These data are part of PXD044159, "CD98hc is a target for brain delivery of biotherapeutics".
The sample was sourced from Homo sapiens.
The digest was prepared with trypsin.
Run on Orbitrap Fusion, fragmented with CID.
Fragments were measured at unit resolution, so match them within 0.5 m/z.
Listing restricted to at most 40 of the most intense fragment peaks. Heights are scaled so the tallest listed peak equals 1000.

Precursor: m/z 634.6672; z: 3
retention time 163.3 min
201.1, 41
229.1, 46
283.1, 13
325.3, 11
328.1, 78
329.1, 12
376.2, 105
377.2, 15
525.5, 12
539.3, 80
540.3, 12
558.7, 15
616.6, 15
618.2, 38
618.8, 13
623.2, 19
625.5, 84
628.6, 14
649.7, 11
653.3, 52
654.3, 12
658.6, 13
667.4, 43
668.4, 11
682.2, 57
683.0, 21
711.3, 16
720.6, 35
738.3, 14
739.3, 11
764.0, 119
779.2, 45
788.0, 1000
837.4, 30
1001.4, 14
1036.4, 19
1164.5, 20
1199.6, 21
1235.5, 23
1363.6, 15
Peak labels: y1+ = 376.2 | y2+ = 539.3 | y3+ = 667.4 | y4+ = 738.3 | y8++ = 625.5 | y11++ = 788.0 | b2+ = 229.1 | b3+ = 328.1 | b6+ = 653.3 | b10+ = 1164.5 | b11+ = 1235.5 | b11++ = 618.2 | b12+ = 1363.6 | b13++ = 764.0 | a2+ = 201.1 | y1+ isotope = 377.2 | b6+ isotope = 654.3 | y3+ isotope = 668.4
Peptide candidates:
#1 DLVPDLSNFYAQYK[+229.1629] (0.99)
PTMs: a TMT 6/10/11-plex tag on K14
Monoisotopic mass: 1900.9774 Da
Precursor mass error: +1.3 ppm
Matched intensity: 81%
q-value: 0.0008
Source protein: Succinate dehydrogenase [ubiquinone] iron-sulfur subunit, mitochondrial (SDHB, P21912)
Species: Homo sapiens
Residues whose order the peaks leave open: D1-L2, P4-L6, S7-Y10